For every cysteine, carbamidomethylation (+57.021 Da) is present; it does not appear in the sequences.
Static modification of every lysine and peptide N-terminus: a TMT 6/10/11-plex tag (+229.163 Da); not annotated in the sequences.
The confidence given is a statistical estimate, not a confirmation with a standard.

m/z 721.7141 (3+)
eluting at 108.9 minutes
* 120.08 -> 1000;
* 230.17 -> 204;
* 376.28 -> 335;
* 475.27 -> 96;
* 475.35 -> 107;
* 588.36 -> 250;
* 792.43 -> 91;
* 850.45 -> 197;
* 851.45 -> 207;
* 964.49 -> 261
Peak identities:
- 376.28: y1
- 475.35: y2
- 792.43: y5
- 475.27: b3
- 588.36: b4
- 850.45: b6
- 964.49: b7
- 120.08: imm F
- 230.17: intact tag
- 851.45: b6 M+1
Best candidate: SGTIFDNFFISDDVK, probability 99%
Elemental formula: C94[13C]8H153N19[15N]2O30
Mass error: -4.5 ppm
Matched intensity: 100%
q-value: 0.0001
Source protein: Calreticulin (calr3b, A0A0R4IL29)
Position in protein: 324-338

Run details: This one is from Danio rerio. Enzymatic digestion was performed using trypsin. Source instrument: Q Exactive.